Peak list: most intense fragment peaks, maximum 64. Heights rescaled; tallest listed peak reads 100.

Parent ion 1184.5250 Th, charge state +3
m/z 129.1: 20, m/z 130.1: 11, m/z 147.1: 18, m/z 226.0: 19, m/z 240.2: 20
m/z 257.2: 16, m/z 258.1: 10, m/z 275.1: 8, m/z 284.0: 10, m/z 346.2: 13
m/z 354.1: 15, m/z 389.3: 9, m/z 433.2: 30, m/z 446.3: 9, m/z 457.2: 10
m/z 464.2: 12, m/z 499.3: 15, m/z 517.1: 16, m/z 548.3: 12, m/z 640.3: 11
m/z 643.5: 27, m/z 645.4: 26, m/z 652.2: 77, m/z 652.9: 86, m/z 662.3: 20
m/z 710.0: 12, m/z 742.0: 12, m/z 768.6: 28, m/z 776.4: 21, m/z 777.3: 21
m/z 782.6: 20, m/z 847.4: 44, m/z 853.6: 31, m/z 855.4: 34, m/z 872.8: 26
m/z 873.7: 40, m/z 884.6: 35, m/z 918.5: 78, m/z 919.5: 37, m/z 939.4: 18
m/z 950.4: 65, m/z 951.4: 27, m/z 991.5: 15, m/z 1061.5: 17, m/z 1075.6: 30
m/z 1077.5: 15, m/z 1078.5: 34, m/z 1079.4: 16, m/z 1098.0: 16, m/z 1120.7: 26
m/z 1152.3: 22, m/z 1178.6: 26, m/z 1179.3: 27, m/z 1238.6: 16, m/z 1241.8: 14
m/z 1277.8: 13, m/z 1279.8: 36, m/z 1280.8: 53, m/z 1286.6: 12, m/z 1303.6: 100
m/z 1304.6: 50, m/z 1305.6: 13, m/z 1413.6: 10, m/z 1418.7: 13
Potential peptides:
  TSLSQKPLNNNSEGDAEGFGSDPQQCANNDSAQK | 99%
Modifications: none | Theoretical neutral mass: 3550.5503 Da | Explained intensity: 45% | Backbone bonds with an ion: 17 of 33 | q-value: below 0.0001 | Source protein: Inactive tyrosine-protein kinase PEAK1 (Peak1, Q69Z38) | Position in protein: 109-142 | Protein's organism: Mus musculus | Precursor neutral mass: 3550.553 Da
Assigned peaks:
m/z 147.1: y1
m/z 275.1: y2
m/z 346.2: y3
m/z 433.2: y4
m/z 548.3: y5
m/z 662.3: y6
m/z 776.4: y7
m/z 847.4: y8
m/z 950.4: y9
m/z 1078.5: y10
m/z 1303.6: y12
m/z 652.2: y12^2+
m/z 1418.7: y13
m/z 710.0: y13^2+
m/z 389.3: b4
m/z 517.1: b5
m/z 645.4: b6
m/z 855.4: b8
m/z 1413.6: b13
m/z 129.1: y1-18
m/z 257.2: y2-18
m/z 1286.6: y12-17
m/z 939.4: y18-18^2+
m/z 499.3: b5-18
m/z 951.4: y9 13C
m/z 1079.4: y10 13C
m/z 1304.6: y12 13C

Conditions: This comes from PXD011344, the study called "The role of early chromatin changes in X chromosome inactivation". Species: Mus musculus. Sample conditions: strain: TX1072 female embryonic stem cell line or derived clone; material: embryonic stem cell nuclear extract; extract: anti-FLAG immunoprecipitation, on-bead digest. Proteins were digested with trypsin. Spectra from Orbitrap Fusion, fragmentation method HCD. Fragment masses are of low resolution, good to about 0.5 m/z.